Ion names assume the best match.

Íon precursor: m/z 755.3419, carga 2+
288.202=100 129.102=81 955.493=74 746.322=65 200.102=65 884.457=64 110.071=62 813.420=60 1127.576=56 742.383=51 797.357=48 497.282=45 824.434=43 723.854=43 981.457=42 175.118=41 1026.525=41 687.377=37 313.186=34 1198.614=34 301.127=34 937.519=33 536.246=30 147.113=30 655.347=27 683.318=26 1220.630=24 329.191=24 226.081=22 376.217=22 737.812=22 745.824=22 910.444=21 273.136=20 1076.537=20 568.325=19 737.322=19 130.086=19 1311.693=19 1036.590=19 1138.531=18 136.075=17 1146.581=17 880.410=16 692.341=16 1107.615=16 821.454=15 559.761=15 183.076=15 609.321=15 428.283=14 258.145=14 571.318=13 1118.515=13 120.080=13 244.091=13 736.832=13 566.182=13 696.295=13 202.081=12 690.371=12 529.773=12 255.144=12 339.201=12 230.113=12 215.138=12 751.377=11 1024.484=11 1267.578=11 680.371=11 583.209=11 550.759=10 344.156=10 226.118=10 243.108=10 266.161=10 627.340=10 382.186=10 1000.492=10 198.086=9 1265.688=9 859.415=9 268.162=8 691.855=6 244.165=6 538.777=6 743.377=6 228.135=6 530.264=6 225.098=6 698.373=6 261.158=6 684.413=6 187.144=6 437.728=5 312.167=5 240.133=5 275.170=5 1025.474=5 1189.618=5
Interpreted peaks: 147.11 y(1) +K | 275.17 y(2) +Q | 376.22 y(3) +T | 536.25 y(4) +C(cam) | 683.32 y(5) +F | 797.36 y(6) +N | 910.44 y(7) +L | 1024.48 y(8) +N | 1138.53 y(9) +N | 1267.58 y(10) +E | 243.11 b(2) +QN | 129.10 y(1)-H2O | 130.09 y(1)-NH3 | 258.15 y(2)-NH3 | 225.10 b(2)-H2O | 226.08 b(2)-NH3 | 583.21 b(5)-NH3 | 696.30 b(6)-NH3 | 344.16 a(3) | 120.08 immonium F
Top candidate: QNENNLNFC(cam)TQK
How sure: confident, 99%
Runners-up: -
Error: +1.0 ppm
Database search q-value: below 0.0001
Source protein: PWWP domain-containing protein (A0A7M7Q6D9)
Residues: 665-676
Species: Nasonia vitripennis
Precursor neutral mass: 1508.669 Da
Looks chimeric with: KNSAAVLHGINDLR (2+), giving 175.12 y(1) | 288.20 y(2) | 571.32 b(6) | 687.38 y(6) | 824.43 y(7) | 937.52 y(8) | 1036.59 y(9) | 1220.63 b(12) | 1265.69 y(12)

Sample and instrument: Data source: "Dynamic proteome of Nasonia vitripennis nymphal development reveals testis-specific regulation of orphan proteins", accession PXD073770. Organism(s): Nasonia vitripennis. Digestion protease: trypsin. Acquired on Q Exactive HF.